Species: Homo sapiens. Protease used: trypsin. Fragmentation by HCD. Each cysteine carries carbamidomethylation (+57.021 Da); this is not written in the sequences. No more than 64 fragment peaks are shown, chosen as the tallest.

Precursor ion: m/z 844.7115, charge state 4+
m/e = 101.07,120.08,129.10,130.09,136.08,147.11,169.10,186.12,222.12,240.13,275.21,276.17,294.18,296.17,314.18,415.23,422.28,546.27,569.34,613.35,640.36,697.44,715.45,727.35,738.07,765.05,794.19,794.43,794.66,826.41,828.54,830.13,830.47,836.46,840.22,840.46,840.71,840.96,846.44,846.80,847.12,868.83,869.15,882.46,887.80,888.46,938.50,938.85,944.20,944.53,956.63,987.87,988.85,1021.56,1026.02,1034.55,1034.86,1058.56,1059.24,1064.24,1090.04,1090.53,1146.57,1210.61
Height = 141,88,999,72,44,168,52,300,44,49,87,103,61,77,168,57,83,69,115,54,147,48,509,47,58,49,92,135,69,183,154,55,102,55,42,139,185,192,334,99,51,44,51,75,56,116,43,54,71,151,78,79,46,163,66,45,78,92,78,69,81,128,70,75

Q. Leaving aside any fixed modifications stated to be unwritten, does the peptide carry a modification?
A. No, there is none to report.

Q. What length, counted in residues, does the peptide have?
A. 29 amino acid residues.

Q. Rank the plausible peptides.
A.
1. GKQTMQVDEHARPQTTLEQLQKLPPVFKK (99%)

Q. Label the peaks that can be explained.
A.
m/z 101.07: imm(Q)
m/z 120.08: imm(F)
m/z 129.10: y1-18
m/z 130.09: y1-17
m/z 147.11: y1
m/z 169.10: b2-17
m/z 186.12: b2
m/z 275.21: y2
m/z 276.17: int(FK)
m/z 294.18: int(PPV)
m/z 296.17: b3-18
m/z 314.18: b3
m/z 415.23: b4
m/z 422.28: y3
m/z 546.27: b5
m/z 569.34: int(PPVFK)
m/z 715.45: y6
m/z 828.54: y7
m/z 830.13: y21^3
m/z 830.47: y21^3 M+1
m/z 840.46: prec-17^4
m/z 840.71: prec-17^4 M+1
m/z 840.96: prec-17^4 M+2
m/z 887.80: b23^3
m/z 944.20: y24^3
m/z 956.63: y8
m/z 987.87: y25^3
m/z 1021.56: y26^3
m/z 1026.02: b18^2
m/z 1034.55: b27^3
m/z 1064.24: y27^3
m/z 1090.04: b19^2
m/z 1090.53: b19^2 M+1
m/z 1146.57: b20^2
m/z 1210.61: b21^2

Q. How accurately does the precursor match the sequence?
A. Expected m/z 844.7106; deviation +1.1 ppm.